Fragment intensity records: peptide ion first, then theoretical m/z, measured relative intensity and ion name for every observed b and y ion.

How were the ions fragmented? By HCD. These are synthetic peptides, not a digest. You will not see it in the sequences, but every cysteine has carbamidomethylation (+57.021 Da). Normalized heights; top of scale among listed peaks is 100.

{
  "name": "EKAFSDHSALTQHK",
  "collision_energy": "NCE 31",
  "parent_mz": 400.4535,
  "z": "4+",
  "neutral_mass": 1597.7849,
  "mz": [147.11, 257.14, 284.17, 307.83, 313.68, 329.18, 375.19, 392.72, 412.23, 461.25, 476.25, 484.90, 513.28, 518.76, 562.28, 563.28, 626.36, 635.81, 697.40, 784.43],
  "intensity": [40, 21, 100, 14, 10, 11, 23, 15, 30, 34, 10, 15, 88, 14, 98, 24, 32, 32, 24, 25],
  "label": ["y1", "y4(2+)", "y2", "y8(3+)", "y5(2+)", "b3", "y10(3+)", "y7(2+)", "y3", "y8(2+)", "b4", "b13(3+)", "y4", "y9(2+)", "y10(2+)", "b5", "y5", "y11(2+)", "y6", "y7"]
}

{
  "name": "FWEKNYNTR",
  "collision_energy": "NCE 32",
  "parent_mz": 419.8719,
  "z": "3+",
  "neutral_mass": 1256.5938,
  "mz": [175.12, 276.17, 334.15, 334.16, 390.21, 398.21, 462.73, 553.27, 555.77, 667.32, 705.34, 795.41, 924.45],
  "intensity": [19, 21, 9, 9, 39, 21, 7, 50, 13, 100, 2, 37, 19],
  "label": ["y1", "y2", "b2", "y5(2+)", "y3", "y6(2+)", "y7(2+)", "y4", "y8(2+)", "y5", "b5", "y6", "y7"]
}

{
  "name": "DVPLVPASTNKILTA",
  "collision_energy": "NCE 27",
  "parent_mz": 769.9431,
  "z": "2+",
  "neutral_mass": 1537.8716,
  "mz": [191.10, 215.10, 304.19, 312.16, 425.24, 508.29, 524.31, 545.37, 557.83, 662.90, 847.49, 1015.58, 1114.65, 1235.70, 1324.78, 1348.78],
  "intensity": [9, 3, 2, 13, 39, 8, 25, 1, 3, 18, 3, 100, 6, 4, 3, 3],
  "label": ["y2", "b2", "y3", "b3", "b4", "y10(2+)", "b5", "y5", "y11(2+)", "y13(2+)", "y8", "y10", "y11", "b12", "y13", "b13"]
}

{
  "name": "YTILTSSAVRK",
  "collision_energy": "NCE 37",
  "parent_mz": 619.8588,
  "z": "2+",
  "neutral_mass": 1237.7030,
  "mz": [147.11, 265.12, 303.21, 324.20, 374.72, 378.20, 402.28, 431.26, 473.32, 487.80, 491.29, 538.33, 560.35, 592.33, 647.38, 679.37, 748.43, 861.52, 974.60, 1075.65],
  "intensity": [13, 39, 4, 1, 4, 7, 2, 5, 5, 2, 1, 2, 14, 1, 41, 1, 100, 77, 31, 6],
  "label": ["y1", "b2", "y2", "y6(2+)", "y7(2+)", "b3", "y3", "y8(2+)", "y4", "y9(2+)", "b4", "y10(2+)", "y5", "b5", "y6", "b6", "y7", "y8", "y9", "y10"]
}

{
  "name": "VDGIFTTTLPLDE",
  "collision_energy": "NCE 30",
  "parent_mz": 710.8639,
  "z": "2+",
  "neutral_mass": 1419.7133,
  "mz": [148.06, 215.10, 263.09, 272.12, 376.17, 385.21, 473.22, 532.28, 586.31, 633.32, 788.40, 835.42, 889.45, 948.50],
  "intensity": [21, 3, 41, 11, 6, 5, 100, 3, 9, 2, 1, 2, 1, 2],
  "label": ["y1", "b2", "y2", "b3", "y3", "b4", "y4", "b5", "y5", "b6", "y7", "b8", "y8", "b9"]
}

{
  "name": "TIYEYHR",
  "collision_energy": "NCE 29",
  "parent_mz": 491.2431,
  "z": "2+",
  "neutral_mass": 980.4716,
  "mz": [175.12, 215.14, 302.65, 312.18, 378.20, 384.18, 440.72, 475.24, 507.24, 604.28, 767.35, 807.37, 880.43],
  "intensity": [6, 19, 1, 4, 1, 20, 3, 15, 1, 18, 100, 1, 2],
  "label": ["y1", "b2", "y4(2+)", "y2", "b3", "y5(2+)", "y6(2+)", "y3", "b4", "y4", "y5", "b6", "y6"]
}

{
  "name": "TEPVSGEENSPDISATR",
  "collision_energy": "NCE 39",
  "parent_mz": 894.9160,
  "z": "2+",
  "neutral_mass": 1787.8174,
  "mz": [175.12, 231.10, 276.17, 328.15, 347.20, 427.22, 434.24, 547.32, 571.27, 662.35, 759.40, 779.87, 846.43, 960.47, 1089.52, 1218.56, 1275.58, 1362.61, 1461.68, 1558.73],
  "intensity": [29, 41, 9, 11, 11, 1, 30, 100, 3, 8, 59, 1, 31, 36, 31, 11, 33, 76, 12, 8],
  "label": ["y1", "b2", "y2", "b3", "y3", "b4", "y4", "y5", "b6", "y6", "y7", "y15(2+)", "y8", "y9", "y10", "y11", "y12", "y13", "y14", "y15"]
}

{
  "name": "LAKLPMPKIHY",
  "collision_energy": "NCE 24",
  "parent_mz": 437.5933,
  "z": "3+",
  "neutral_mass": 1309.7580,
  "mz": [182.08, 185.13, 262.18, 313.22, 319.14, 327.70, 329.19, 394.71, 426.31, 432.22, 440.28, 443.24, 496.82, 499.78, 523.36, 560.32, 563.83, 565.35, 599.34, 654.40, 657.37, 788.41, 885.47, 998.55],
  "intensity": [23, 25, 15, 11, 7, 7, 34, 1, 17, 5, 1, 27, 1, 33, 20, 6, 100, 36, 86, 11, 65, 3, 27, 4],
  "label": ["y1", "b2", "b5(2+)", "b3", "y2", "b6(2+)", "y5(2+)", "y6(2+)", "b4", "y3", "b8(2+)", "y7(2+)", "b9(2+)", "y8(2+)", "b5", "y4", "y9(2+)", "b10(2+)", "y10(2+)", "b6", "y5", "y6", "y7", "y8"]
}

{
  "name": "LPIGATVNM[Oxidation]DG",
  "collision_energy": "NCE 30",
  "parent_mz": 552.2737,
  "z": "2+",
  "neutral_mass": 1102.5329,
  "mz": [191.07, 211.14, 324.23, 338.10, 381.25, 452.14, 452.29, 553.33, 652.40, 766.45],
  "intensity": [67, 93, 24, 42, 12, 24, 35, 46, 48, 100],
  "label": ["y2", "b2", "b3", "y3", "b4", "y4", "b5", "b6", "b7", "b8"]
}

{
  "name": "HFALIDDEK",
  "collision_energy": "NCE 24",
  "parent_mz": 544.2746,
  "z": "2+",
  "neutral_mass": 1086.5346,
  "mz": [147.11, 276.16, 285.13, 291.67, 349.19, 356.17, 366.69, 391.18, 406.70, 469.26, 475.75, 506.21, 582.34, 619.29, 697.37, 732.38, 803.41, 812.39, 941.44, 950.48],
  "intensity": [19, 69, 100, 1, 1, 12, 1, 19, 1, 13, 2, 8, 10, 9, 12, 11, 71, 45, 11, 41],
  "label": ["y1", "y2", "b2", "b5(2+)", "b6(2+)", "b3", "y6(2+)", "y3", "b7(2+)", "b4", "y8(2+)", "y4", "b5", "y5", "b6", "y6", "y7", "b7", "b8", "y8"]
}

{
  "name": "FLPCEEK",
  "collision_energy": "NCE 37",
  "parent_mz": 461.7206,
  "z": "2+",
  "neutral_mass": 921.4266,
  "mz": [147.11, 261.16, 276.16, 331.64, 388.19, 405.20, 565.23, 662.28, 775.37],
  "intensity": [17, 9, 18, 33, 4, 18, 59, 100, 2],
  "label": ["y1", "b2", "y2", "y5(2+)", "y6(2+)", "y3", "y4", "y5", "y6"]
}

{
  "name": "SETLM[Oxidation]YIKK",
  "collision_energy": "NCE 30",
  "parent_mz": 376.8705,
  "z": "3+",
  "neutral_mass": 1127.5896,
  "mz": [147.11, 217.08, 275.21, 276.18, 318.13, 349.70, 388.29, 406.24, 456.76, 551.36, 698.39, 811.47],
  "intensity": [83, 67, 74, 4, 4, 20, 25, 32, 42, 69, 100, 16],
  "label": ["y1", "b2", "y2", "y4(2+)", "b3", "y5(2+)", "y3", "y6(2+)", "y7(2+)", "y4", "y5", "y6"]
}

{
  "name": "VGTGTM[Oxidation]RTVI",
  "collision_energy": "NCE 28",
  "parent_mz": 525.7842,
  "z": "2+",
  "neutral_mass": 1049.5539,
  "mz": [132.10, 157.10, 231.17, 258.14, 315.17, 318.18, 332.22, 360.18, 368.70, 397.22, 410.70, 416.21, 447.74, 460.24, 476.25, 488.32, 563.25, 635.35, 719.35, 736.40, 793.42, 820.40, 894.47, 919.47, 951.49],
  "intensity": [44, 48, 23, 26, 6, 2, 2, 4, 14, 17, 36, 2, 47, 29, 16, 16, 5, 33, 7, 38, 94, 52, 39, 28, 100],
  "label": ["y1", "b2", "y2", "b3", "b4", "y5(2+)", "y3", "b7(2+)", "y6(2+)", "y7(2+)", "b8(2+)", "b5", "y8(2+)", "b9(2+)", "y9(2+)", "y4", "b6", "y5", "b7", "y6", "y7", "b8", "y8", "b9", "y9"]
}